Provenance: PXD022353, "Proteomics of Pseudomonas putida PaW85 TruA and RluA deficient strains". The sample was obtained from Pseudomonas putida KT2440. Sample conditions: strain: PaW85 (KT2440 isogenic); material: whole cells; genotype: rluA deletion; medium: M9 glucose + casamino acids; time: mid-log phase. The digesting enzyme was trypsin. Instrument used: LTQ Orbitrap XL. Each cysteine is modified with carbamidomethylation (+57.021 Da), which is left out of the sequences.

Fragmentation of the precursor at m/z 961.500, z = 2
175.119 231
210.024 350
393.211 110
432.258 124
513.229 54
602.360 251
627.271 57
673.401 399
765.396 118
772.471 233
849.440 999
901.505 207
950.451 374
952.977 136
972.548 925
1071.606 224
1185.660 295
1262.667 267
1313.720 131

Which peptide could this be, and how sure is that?
(-17.03)-QLPASEQNVAEVAGLKER
Confidence: 0.99

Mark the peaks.
175.12: y1, 393.21: b4, 432.26: y3, 513.23: internal PASEQ, 602.36: y5, 627.27: internal PASEQN, 673.40: y6, 765.40: y14++, 772.47: y7, 849.44: y16++, 901.51: y8, 950.45: b9, 952.98: precursor-NH3++, 972.55: y9, 1071.61: y10, 1185.66: y11, 1313.72: y12

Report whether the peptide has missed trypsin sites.
The number of missed sites is 1: after K16.

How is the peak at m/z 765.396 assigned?
The ion y14++ gives the peak at m/z 765.396; it corresponds to the last 14 residues (SEQNVAEVAGLKER), charge 2+.

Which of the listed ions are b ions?
b4 and b9.